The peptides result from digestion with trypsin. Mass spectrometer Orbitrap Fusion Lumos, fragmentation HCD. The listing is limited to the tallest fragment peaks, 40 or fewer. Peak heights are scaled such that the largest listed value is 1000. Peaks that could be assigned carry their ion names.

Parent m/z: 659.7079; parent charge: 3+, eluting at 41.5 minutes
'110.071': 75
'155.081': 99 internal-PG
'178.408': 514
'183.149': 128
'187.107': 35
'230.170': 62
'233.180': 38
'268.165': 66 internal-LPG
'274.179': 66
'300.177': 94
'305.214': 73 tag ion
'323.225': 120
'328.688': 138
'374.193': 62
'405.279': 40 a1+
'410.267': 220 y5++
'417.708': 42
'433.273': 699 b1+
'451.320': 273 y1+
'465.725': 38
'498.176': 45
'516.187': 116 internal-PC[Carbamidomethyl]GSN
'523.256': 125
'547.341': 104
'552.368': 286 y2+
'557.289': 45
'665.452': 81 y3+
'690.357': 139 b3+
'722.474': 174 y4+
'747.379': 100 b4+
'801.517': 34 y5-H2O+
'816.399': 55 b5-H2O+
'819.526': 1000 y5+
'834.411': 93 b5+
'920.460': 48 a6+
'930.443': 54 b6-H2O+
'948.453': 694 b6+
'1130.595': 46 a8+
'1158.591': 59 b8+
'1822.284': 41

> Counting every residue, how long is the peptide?
Its length is 13 residues.

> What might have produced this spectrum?
#1 [TMTpro]-QPC[Carbamidomethyl]GSNPLPGLTK[TMTpro] (0.99)

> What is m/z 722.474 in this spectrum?
The signal at m/z 722.474 is annotated y4+: the last 4 residues (GLTK), charge 1+.

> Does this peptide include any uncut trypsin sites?
The peptide contains none.

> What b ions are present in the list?
b1, b3, b4, b5, b6 and b8.